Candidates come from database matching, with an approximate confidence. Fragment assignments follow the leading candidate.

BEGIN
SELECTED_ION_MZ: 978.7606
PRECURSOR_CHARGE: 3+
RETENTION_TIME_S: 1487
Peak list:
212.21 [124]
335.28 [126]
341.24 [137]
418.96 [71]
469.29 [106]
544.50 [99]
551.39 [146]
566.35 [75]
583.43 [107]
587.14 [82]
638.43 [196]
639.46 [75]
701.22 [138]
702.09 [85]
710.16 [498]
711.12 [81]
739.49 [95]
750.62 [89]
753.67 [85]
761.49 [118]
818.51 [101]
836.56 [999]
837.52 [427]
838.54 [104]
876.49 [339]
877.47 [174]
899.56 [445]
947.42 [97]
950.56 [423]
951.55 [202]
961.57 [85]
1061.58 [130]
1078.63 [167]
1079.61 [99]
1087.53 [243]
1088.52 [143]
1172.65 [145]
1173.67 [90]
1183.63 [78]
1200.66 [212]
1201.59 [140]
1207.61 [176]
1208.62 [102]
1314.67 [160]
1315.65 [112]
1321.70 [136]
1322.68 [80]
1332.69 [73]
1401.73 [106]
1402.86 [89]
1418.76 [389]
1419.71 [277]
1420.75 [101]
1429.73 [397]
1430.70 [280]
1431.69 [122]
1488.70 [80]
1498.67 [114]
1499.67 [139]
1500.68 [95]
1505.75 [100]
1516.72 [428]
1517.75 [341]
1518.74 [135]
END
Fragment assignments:
335.28,y3 +STK
551.39,y5 +SE
638.43,y6 +S
739.49,y7 +T
836.56,y8 +P
418.96,y8++
950.56,y9 +N
1078.63,y10 +Q
1207.61,y11 +E
1321.70,y12 +N
1418.76,y13 +P
710.16,y13++
1505.75,y14 +S
753.67,y14++
761.49,b6
876.49,b7 +D
1087.53,b9 +PN
544.50,b9++
1200.66,b10 +L
1314.67,b11 +N
1429.73,b12 +D
1516.72,b13 +S
818.51,y8-H2O
1061.58,y10-NH3
1172.65,a10
1401.73,a12 or y13-NH3
639.46,y6 isotope
837.52,y8 isotope
877.47,b7 isotope
951.55,y9 isotope
1079.61,y10 isotope
1088.52,b9 isotope
1201.59,b10 isotope
1208.62,y11 isotope
1315.65,b11 isotope
1322.68,y12 isotope
1419.71,y13 isotope
1430.70,b12 isotope
1517.75,b13 isotope
Best match: MDEQTRDPNLNDSPNEQNPTSSESTK
Confidence: very strong, 99%
Alternative assignments: none
Monoisotopic mass: 2933.2581 Da | Precursor error: +0.6 ppm | Neutral mass: 2933.260 Da | Order taken from the database: M1-R6, P8-N9, S22-E23, S24-K26

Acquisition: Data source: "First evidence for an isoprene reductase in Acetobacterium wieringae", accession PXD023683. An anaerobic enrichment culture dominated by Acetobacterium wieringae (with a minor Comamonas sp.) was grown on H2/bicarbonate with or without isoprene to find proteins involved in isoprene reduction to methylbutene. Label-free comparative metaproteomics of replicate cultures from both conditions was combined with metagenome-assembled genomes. Conditions of this sample: organism: enrichment culture (Acetobacterium wieringae and Comamonas sp.); material: cells; medium: H2/bicarbonate minimal medium; treatment: no isoprene; time: 10 days. enzyme=trypsin. Peptides were fragmented with HCD and the spectra were recorded on Orbitrap Fusion Lumos. MS2 resolution: low (0.5 m/z tolerance).